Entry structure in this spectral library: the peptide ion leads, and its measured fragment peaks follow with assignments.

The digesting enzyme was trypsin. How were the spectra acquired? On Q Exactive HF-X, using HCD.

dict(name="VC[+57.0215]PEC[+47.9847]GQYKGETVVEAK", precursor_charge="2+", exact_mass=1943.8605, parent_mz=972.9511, ions=[(117.104, 69), (129.104, 63, "y1-H2O"), (147.115, 73, "y1"), (218.153, 221, "y2"), (227.105, 32, "internal PE"), (232.115, 54, "a2"), (243.083, 54), (260.110, 185, "b2"), (270.149, 30), (300.929, 54), (329.186, 119, "y3-H2O"), (347.197, 208, "y3"), (435.125, 29, "internal PEC[+47.9847]G"), (446.267, 202, "y4"), (452.149, 70), (486.207, 33, "b4"), (545.337, 45, "y5"), (563.184, 223, "internal PEC[+47.9847]GQ"), (646.385, 109, "y6"), (654.855, 78, "y12 2+"), (698.254, 42), (723.214, 37), (726.248, 59, "internal PEC[+47.9847]GQY"), (730.345, 33, "y13 2+"), (760.405, 27), (822.283, 39, "b7"), (832.452, 324, "y8"), (834.398, 38, "y15-H2O 2+"), (834.897, 54, "y15-NH3 2+"), (843.400, 999, "y15 2+"), (847.913, 33), (854.345, 44), (923.413, 88, "y16 2+"), (960.549, 128, "y9"), (985.358, 28, "b8"), (1040.410, 27), (1123.620, 108, "y10"), (1308.693, 57, "y12"), (1459.701, 42, "y13"), (1685.781, 64, "y15")])
Confidence: 90%